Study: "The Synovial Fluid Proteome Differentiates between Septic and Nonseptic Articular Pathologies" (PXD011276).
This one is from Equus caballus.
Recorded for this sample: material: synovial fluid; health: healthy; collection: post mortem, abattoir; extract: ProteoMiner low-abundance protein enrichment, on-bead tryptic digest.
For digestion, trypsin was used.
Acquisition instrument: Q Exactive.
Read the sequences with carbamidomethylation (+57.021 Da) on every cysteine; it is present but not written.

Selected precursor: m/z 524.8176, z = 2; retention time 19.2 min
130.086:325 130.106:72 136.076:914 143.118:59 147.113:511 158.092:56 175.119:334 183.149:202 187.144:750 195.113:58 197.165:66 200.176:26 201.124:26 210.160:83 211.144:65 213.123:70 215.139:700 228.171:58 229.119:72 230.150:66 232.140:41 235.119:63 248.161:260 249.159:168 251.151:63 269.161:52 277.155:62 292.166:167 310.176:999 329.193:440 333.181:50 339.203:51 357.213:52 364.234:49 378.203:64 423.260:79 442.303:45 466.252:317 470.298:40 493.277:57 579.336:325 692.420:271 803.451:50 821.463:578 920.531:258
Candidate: KVEILHPGR, probability 0.99
PTMs: none | Chemical formula: C47H81N15O12 | Theoretical neutral mass: 1047.6189 Da | Error: +1.7 ppm | Matched intensity: 35% | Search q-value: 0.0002 | Source protein: Complement component C6 (C6, A0A5F5PZ48) | Protein's organism: Equus caballus
Peak assignments: y1 at 175.119, y2 at 232.140, y3 at 329.193, y4 at 466.252, y5 at 579.336, y6 at 692.420, y7 at 821.463, y8 at 920.531, b2 at 228.171, b3 at 357.213, b4 at 470.298, y1-NH3 at 158.092, y7-H2O at 803.451, b2-H2O at 210.160, b2-NH3 at 211.144, b3-H2O at 339.203, a2 at 200.176, a4 at 442.303, ILH internal at 364.234, EILH internal at 493.277